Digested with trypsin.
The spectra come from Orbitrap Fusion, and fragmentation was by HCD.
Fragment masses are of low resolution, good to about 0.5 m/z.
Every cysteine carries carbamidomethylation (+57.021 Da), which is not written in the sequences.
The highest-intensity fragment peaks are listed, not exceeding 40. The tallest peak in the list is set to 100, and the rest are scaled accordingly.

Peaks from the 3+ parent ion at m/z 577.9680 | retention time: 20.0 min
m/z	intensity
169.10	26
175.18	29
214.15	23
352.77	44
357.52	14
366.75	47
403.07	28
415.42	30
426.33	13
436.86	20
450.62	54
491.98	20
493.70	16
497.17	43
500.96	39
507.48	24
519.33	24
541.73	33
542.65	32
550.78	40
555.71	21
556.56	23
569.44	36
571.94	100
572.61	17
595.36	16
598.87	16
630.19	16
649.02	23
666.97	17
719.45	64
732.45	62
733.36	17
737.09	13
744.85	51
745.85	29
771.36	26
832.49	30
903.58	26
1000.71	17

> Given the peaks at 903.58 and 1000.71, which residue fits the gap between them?
For a gap of 97.13, the match is proline (P), with residue mass 97.05.

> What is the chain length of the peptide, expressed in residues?
Its length is 16 residues.

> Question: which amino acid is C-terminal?
That is arginine (R).

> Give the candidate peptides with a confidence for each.
VSRHDHPAISLTAGDR, probability 99%

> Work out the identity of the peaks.
169.10 = b2-H2O | 175.18 = y1 | 366.75 = b6²⁺ | 415.42 = b7²⁺ | 450.62 = b8²⁺ | 491.98 = y10-H2O²⁺ | 500.96 = y10²⁺ | 507.48 = b9²⁺ | 519.33 = y5 | 550.78 = b10²⁺ | 569.44 = y11²⁺ | 571.94 = precursor-H2O³⁺ | 595.36 = b5 | 649.02 = b12-H2O²⁺ | 719.45 = y7 | 732.45 = b6 | 733.36 = b6+i | 832.49 = y8 | 903.58 = y9 | 1000.71 = y10

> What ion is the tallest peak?
mz=571.94; ion=precursor-H2O³⁺; description=the whole peptide after loss of water

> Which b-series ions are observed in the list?
b5, b6, b7, b8, b9 and b10.

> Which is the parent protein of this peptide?
MBL fold metallo-hydrolase (BK022_09665, A0A1S1PA35), residues 315 to 330; number of other genes with the same peptide: 1.

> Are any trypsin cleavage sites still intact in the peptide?
The count is 1, after R3.